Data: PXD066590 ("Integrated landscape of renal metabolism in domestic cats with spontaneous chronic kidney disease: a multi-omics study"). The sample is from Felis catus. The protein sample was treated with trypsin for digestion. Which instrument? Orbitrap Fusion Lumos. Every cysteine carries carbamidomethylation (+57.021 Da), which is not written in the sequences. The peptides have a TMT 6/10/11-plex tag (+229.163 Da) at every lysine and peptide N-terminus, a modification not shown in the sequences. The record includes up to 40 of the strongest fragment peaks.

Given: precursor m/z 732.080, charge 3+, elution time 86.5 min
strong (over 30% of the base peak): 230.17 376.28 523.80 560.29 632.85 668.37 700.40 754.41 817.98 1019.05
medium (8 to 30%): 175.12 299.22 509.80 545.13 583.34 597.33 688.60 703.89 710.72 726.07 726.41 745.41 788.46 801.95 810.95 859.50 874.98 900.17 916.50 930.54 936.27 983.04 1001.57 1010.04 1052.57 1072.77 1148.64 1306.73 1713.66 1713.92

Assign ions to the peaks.
* 230.17 = cleaved tag
* 632.85 = b7²⁺
* 817.98 = y13²⁺
* 754.41 = b10²⁺
* 668.37 = b8²⁺
* 560.29 = b3
* 523.80 = b5²⁺
* 597.33 = b6²⁺
* 175.12 = y1
* 874.98 = b12²⁺
* 726.41 = precursor-NH3³⁺
* 859.50 = y8
* 1001.57 = y10
* 788.46 = y7
* 703.89 = b9²⁺
* 930.54 = y9
* 745.41 = b10-H2O²⁺
* 916.50 = b13-H2O²⁺
* 810.95 = b11²⁺
* 801.95 = b11-H2O²⁺
* 1148.64 = y11
* 726.07 = precursor-H2O³⁺

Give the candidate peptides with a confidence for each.
1. SQDKEFAAATIQTIGR [99%]

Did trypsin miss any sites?
Cleavage did not occur after K4; the total is 1.

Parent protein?
AP-3 complex subunit beta (AP3B1, A0ABI7Y2X3), residues 441 to 456.

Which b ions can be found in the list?
b3, b5, b6, b7, b8, b9, b10, b11 and b12.

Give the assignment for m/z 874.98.
The peak at m/z 874.98 comes from b12²⁺, that is, the first 12 residues (SQDKEFAAATIQ), charge 2+.